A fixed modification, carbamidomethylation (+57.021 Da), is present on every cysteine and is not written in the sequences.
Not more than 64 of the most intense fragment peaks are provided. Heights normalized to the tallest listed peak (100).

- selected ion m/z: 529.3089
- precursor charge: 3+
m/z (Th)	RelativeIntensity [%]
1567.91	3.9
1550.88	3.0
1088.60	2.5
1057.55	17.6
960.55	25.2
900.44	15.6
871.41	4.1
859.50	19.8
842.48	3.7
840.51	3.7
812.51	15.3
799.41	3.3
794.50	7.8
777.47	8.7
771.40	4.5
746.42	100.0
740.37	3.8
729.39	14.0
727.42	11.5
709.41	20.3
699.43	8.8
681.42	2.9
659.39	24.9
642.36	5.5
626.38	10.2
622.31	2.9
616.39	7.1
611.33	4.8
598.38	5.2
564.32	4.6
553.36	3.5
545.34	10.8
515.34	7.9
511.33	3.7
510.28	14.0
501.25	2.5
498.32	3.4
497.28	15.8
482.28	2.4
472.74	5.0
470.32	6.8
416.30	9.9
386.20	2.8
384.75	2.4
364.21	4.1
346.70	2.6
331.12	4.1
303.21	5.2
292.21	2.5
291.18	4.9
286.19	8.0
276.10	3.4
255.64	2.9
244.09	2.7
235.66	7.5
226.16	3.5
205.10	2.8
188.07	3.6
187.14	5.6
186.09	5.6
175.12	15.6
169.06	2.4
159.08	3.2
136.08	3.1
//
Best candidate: RKNVQTISNEIKR
Estimated confidence: near certain
Calculated mass: 1584.9060 Da
Intensity explained: 62%
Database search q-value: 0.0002
Species: Caenorhabditis elegans
Termini: one end was not made by the enzyme
Stretches of unproven order: R1-V4
Marked peaks: 175.12 y1 +R, 303.21 y2 +K, 416.30 y3 +I, 545.34 y4 +E, 659.39 y5 +N, 746.42 y6 +S, 859.50 y7 +I, 960.55 y8 +T, 1088.60 y9 +Q, 498.32 b4, 626.38 b5 +Q, 727.42 b6 +T, 364.21 b6²⁺, 840.51 b7 +I, 642.36 b11²⁺, 286.19 y2-NH3, 729.39 y6-NH3, 842.48 y7-NH3, 709.41 b6-H2O, 470.32 a4, 598.38 a5, 699.43 a6, 812.51 a7, 244.09 internal-NE, 331.12 internal-SNE

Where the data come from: Sample from Caenorhabditis elegans. Sample conditions: strain: syp-4::ha(ie29); gfp::cosa-1(meIs8); genotype: HA-tagged SYP-4, GFP-tagged COSA-1; material: meiotic nuclei from germline; time: young adult (48 hours after L1); medium: peptone-enriched nematode growth medium with E. coli OP50; treatment: bait: anti-HA antibody (SYP-4::HA); extract: anti-HA immunoprecipitation, in-gel digestion. The digestion used chymotrypsin.